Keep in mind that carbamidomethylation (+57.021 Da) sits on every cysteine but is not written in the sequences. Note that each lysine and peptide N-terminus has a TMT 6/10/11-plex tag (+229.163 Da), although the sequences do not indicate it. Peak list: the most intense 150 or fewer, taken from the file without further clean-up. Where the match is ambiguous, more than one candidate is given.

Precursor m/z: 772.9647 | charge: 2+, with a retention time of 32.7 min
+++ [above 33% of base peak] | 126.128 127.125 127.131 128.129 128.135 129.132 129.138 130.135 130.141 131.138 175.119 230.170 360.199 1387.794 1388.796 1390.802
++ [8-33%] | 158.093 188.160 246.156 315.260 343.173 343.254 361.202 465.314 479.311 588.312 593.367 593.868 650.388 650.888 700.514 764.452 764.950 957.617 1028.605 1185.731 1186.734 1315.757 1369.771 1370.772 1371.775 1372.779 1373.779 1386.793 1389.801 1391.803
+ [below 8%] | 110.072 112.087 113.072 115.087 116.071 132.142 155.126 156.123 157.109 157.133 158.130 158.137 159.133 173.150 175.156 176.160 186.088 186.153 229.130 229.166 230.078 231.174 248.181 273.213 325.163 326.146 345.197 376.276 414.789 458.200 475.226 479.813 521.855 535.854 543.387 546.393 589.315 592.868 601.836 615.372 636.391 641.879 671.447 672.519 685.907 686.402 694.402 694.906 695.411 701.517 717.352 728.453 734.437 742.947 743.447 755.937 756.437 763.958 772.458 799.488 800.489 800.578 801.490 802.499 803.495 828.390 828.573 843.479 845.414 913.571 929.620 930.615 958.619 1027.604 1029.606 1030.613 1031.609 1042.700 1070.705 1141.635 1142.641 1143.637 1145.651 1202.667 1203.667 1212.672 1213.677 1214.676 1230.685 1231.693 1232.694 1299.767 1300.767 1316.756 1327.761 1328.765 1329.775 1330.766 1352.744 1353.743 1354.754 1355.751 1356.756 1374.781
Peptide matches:
1) LKQEIDNAR	0.99
Modifications: only the fixed ones
Elemental formula: C61[13C]8H119N17[15N]2O20
Theoretical neutral mass: 1543.9088 Da
Error: +3.9 ppm
Matched intensity: 72%
Backbone bonds with an ion: 8 of 8
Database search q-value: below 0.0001
From protein: Homer protein homolog 1 (Homer1, Q9Z2Y3)
Location: 282-290
Neutral mass: 1543.915 Da
Order taken from the database: none
Fragment annotation:
175.12: y_1
246.16: y_2
360.20: y_3
475.23: y_4
588.31: y_5
717.35: y_6
845.41: y_7
1202.67: y_8
601.84: y_8²⁺
343.25: b_1
700.51: b_2
828.57: b_3
957.62: b_4
479.31: b_4²⁺
1070.71: b_5
535.85: b_5²⁺
1185.73: b_6
593.37: b_6²⁺
1299.77: b_7
650.39: b_7²⁺
685.91: b_8²⁺
157.11: y_1-H2O
158.09: y_1-NH3
229.13: y_2-NH3
343.17: y_3-NH3
458.20: y_4-NH3
828.39: y_7-NH3
641.88: b_7-NH3²⁺
315.26: a_1
672.52: a_2
800.58: a_3
929.62: a_4
1042.70: a_5
763.96: precursor-H2O²⁺
764.45: precursor-NH3²⁺
186.09: int NA
230.08: int DN
615.37: int KQE
728.45: int KQEI
112.09: imm(R-NH3)
230.17: intact tag
126.13: reporter
127.13: reporter
127.13: reporter
128.13: reporter
128.14: reporter
129.13: reporter
129.14: reporter
130.14: reporter
130.14: reporter
131.14: reporter
132.14: reporter isotope
231.17: intact tag isotope
361.20: y_3 isotope
479.81: b_4²⁺ isotope
589.32: y_5 isotope
593.87: b_6²⁺ isotope
650.89: b_7²⁺ isotope
686.40: b_8²⁺ isotope
701.52: b_2 isotope
764.95: precursor-NH3²⁺ isotope
930.62: a_4 isotope
958.62: b_4 isotope
1186.73: b_6 isotope
1203.67: y_8 isotope
1300.77: b_7 isotope

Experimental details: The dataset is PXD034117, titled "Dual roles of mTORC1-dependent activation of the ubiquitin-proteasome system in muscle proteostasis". Taxonomy: Mus musculus. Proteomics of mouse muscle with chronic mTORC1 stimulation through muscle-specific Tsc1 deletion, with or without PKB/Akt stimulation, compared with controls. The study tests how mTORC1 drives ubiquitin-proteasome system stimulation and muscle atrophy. Sample details: material: skeletal muscle. Protein digestion was performed with trypsin. Which instrument? Q Exactive HF.